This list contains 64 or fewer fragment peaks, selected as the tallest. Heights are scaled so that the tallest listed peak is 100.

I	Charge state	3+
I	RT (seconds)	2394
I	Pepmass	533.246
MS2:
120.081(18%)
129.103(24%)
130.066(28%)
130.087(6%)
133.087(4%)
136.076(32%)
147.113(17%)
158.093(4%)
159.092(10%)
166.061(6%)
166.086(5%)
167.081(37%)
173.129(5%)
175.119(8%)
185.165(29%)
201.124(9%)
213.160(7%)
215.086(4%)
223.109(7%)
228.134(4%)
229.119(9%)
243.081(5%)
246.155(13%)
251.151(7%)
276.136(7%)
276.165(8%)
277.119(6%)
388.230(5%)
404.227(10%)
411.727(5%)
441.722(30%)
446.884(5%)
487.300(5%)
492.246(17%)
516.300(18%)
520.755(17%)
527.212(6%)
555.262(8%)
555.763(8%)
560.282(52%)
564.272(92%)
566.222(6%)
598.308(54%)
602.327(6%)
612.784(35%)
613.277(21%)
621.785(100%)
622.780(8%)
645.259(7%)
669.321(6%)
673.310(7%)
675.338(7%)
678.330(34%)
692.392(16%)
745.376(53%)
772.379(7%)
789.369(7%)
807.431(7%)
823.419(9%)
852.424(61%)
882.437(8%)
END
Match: (-17.03)-QMLDSGTHFGHQTR - near certain
Modifications: cyclisation to pyroglutamate on the N-terminus; Bonds covered: 11 of 13; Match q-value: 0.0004; Measured neutral mass: 1596.716 Da
Peak identities:
- y11++, 621.785
- y10++, 564.272
- y5+, 598.308
- y6+, 745.376
- y11-H2O++, 612.784
- y12++, 678.330
- y7++, 441.722
- y11-NH3++, 613.277
- imm F, 120.081
- y8++, 492.246
- y9++, 520.755
- y3+, 404.227
- internal LD, 229.119
- internal LD-CO, 201.124
- y7+, 882.437
- y2+, 276.165
- y10-NH3++, 555.763
- y1+, 175.119
- y10-H2O++, 555.262
- y12-H2O++, 669.321
- b2+, 243.081
- a2+, 215.086
- y1-NH3+, 158.093

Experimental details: Protease: trypsin. The fragmentation method was HCD, and the measurements were made on Q Exactive.